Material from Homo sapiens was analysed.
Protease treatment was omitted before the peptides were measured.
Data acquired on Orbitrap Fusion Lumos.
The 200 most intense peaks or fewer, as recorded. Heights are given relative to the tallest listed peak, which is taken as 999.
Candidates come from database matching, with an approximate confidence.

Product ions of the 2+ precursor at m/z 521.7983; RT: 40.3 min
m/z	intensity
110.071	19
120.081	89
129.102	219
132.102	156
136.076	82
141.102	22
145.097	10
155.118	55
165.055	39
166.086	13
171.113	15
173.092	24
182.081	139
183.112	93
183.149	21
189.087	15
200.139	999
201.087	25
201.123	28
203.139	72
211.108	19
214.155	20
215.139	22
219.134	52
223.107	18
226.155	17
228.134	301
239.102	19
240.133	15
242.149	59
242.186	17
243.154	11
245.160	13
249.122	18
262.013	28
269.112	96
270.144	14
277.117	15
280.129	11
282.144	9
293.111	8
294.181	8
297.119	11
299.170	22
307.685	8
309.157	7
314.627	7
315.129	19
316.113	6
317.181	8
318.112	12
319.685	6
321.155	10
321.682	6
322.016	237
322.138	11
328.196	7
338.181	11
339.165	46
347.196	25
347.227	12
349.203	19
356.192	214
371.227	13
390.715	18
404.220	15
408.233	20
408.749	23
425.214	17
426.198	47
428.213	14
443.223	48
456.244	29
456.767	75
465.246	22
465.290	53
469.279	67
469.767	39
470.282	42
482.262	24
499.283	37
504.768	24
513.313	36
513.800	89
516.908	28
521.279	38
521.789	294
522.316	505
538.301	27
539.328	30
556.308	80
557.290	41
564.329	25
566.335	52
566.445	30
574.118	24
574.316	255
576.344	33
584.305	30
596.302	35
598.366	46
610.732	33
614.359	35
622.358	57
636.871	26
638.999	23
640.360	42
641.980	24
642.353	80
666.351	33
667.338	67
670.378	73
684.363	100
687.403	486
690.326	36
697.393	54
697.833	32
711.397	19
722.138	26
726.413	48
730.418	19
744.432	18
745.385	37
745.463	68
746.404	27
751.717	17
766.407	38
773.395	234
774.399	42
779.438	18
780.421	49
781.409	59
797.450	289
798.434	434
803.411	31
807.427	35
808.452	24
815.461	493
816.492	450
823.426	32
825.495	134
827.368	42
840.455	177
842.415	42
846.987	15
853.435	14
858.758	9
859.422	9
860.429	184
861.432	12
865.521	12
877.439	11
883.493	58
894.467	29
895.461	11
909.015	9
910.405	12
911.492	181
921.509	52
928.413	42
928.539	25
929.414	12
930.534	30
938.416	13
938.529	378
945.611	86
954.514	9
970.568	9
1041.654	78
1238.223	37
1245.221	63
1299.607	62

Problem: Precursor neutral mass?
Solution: 1041.582 Da = 2 × (m/z − 1.00728).

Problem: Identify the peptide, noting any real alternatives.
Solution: NLQIKENAL, probability 0.99

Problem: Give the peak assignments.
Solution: 132.102 = y1, 200.139 = a2, 203.139 = y2, 211.108 = b2-NH3, 214.155 = internal LQ-CO, 228.134 = b2, 242.149 = internal LQ, 242.186 = internal IK, 243.154 = internal LQ iso1, 297.119 = internal ENA-H2O, 315.129 = internal ENA, 317.181 = y3, 328.196 = a3, 338.181 = b3-H2O, 339.165 = b3-NH3, 356.192 = b3, 371.227 = internal IKE, 408.233 = y7^2, 428.213 = y4-H2O, 443.223 = internal KENA, 469.279 = b4, 470.282 = b4 iso1, 499.283 = internal QIKE, 556.308 = y5-H2O, 557.290 = y5-NH3, 574.316 = y5, 670.378 = y6-NH3, 687.403 = y6, 726.413 = b6, 797.450 = y7-H2O, 798.434 = y7-NH3, 815.461 = y7, 823.426 = b7-NH3, 840.455 = b7, 883.493 = a8, 894.467 = b8-NH3, 911.492 = b8, 928.539 = y8
Likely co-fragmented peptide: NLAERIKSL (2+), giving 219.134 = y2, 299.170 = b3, 347.227 = y3, 697.393 = b6, 816.492 = y7, 825.495 = b7